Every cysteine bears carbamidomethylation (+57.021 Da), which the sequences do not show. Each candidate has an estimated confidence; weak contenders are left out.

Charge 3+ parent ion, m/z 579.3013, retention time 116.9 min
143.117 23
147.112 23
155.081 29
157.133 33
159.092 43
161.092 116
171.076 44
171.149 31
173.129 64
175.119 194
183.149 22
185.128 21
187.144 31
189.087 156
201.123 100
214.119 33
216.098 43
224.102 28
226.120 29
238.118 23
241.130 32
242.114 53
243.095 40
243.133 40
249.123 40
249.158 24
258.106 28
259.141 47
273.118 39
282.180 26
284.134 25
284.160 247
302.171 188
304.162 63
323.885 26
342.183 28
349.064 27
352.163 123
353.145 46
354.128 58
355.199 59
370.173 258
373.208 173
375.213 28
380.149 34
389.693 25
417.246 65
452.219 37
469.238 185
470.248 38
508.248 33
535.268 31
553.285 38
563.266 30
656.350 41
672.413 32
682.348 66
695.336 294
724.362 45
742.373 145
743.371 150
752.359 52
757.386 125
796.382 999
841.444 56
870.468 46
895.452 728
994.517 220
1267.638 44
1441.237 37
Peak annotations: 175.12 y1, 304.16 y2, 417.25 y3, 695.34 y5, 796.38 y6, 895.45 y7, 994.52 y8, 682.35 y12^2, 189.09 b2, 302.17 b3, 373.21 b4, 742.37 b8, 841.44 b9, 389.69 y6-H2O^2, 553.29 y9-NH3^2, 171.08 b2-H2O, 284.16 b3-H2O, 355.20 b4-H2O, 724.36 b8-H2O, 161.09 a2, 155.08 internal-PG, 157.13 internal-LA-CO, 173.13 internal-SL-CO, 185.13 internal-LA, 201.12 internal-SL, 216.10 internal-SQ, 224.10 internal-PGS-H2O, 226.12 internal-APG, 242.11 internal-PGS, 243.13 internal-LE, 273.12 internal-GSQ, 282.18 internal-LAP, 370.17 internal-PGSQ, 469.24 internal-PGSQV
Top candidate: TSLAPGSQVVTDYLER (secure, 99%)
Calculated mass: 1734.8788 Da; Precursor error: +1.9 ppm; Explained intensity: 76%; Bond coverage: 10 of 15; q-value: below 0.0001; From protein: Aconitate hydratase (B9G79_03475, A0A1Z3N5E4); Protein positions: 470-485; Organism: Bdellovibrio bacteriovorus; Precursor neutral mass: 1734.882 Da

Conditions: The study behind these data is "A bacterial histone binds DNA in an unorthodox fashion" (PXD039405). Sample details: organism: Bdellovibrio bacteriovorus; material: cells; extract: whole cell extract; method: Q Exactive, HCD, 120 min gradient. enzyme=trypsin. The data were collected using HCD fragmentation.